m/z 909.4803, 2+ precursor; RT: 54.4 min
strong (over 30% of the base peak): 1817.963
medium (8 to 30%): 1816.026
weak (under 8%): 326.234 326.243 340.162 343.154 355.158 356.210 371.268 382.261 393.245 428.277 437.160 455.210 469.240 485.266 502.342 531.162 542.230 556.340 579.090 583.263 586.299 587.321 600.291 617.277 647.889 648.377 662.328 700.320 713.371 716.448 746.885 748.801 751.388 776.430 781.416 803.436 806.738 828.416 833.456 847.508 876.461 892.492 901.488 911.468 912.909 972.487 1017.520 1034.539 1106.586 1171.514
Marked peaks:
502.342  y4+
1034.539  y9+
485.266  b4+
600.291  b5+ +D
713.371  b6+ +I
972.487  b9+ +AGM
1017.520  y9-NH3+
355.158  b3-NH3+
583.263  b5-NH3+
Suggested sequence: KENLDIAGMMNVLNKK
Assignment confidence: high
Competing matches: none in contention
Monoisotopic mass: 1816.9539 Da
Mass error: -4.3 ppm
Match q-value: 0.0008
Measured neutral mass: 1816.946 Da
Order not shown by the fragments: K1-L4, G8-M9, M10-V12, L13-K16

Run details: Protein cleavage by trypsin.